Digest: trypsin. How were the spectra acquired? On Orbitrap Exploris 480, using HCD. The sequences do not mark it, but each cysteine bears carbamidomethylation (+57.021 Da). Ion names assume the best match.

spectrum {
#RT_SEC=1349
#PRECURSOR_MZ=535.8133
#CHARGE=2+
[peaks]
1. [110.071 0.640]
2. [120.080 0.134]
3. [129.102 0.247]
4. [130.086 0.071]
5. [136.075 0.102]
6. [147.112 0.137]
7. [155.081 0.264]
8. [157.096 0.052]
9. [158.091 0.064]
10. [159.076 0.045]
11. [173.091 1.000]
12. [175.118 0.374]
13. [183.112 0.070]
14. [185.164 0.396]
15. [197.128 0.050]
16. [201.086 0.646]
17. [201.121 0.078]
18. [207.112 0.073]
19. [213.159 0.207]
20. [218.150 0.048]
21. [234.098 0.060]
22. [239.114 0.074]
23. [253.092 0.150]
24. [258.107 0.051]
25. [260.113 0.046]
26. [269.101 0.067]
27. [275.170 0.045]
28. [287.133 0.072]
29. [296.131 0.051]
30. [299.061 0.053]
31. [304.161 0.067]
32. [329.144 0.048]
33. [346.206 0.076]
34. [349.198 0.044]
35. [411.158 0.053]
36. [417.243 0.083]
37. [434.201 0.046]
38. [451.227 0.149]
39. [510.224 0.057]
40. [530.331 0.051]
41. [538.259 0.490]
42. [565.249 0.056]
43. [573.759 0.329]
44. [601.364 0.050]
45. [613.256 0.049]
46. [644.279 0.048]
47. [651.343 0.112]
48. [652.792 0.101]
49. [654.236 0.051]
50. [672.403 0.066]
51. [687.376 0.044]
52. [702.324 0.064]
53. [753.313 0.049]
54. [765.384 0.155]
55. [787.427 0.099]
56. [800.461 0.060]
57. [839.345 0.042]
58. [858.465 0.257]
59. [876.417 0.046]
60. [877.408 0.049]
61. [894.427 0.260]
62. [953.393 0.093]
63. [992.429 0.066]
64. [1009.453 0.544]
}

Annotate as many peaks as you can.
y1 +K = 147.112, y2 +A = 218.150, y3 +G = 275.170, y4 +A = 346.206, y5 +A = 417.243, y6 +I = 530.331, y7 +A = 601.364, y8 +A = 672.403, y9 +D = 787.427, y10 +A = 858.465, b2 +VL = 213.159, y1-H2O = 129.102, y1-NH3 = 130.086, y2-NH3 = 201.121, a2 = 185.164

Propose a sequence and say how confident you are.
VLADAAIAAGAK (prob. 0.99)
Probable second peptide in the scan: AEVGTHDENISFER, 3+, precursor 535.25. Ions: y1 = 175.118, b2 = 201.086, y2 = 304.161, y3 = 451.227, y4 = 538.259, y5 = 651.343, y6 = 765.384, b8 = 839.345, y7 = 894.427, b9 = 953.393, y8 = 1009.453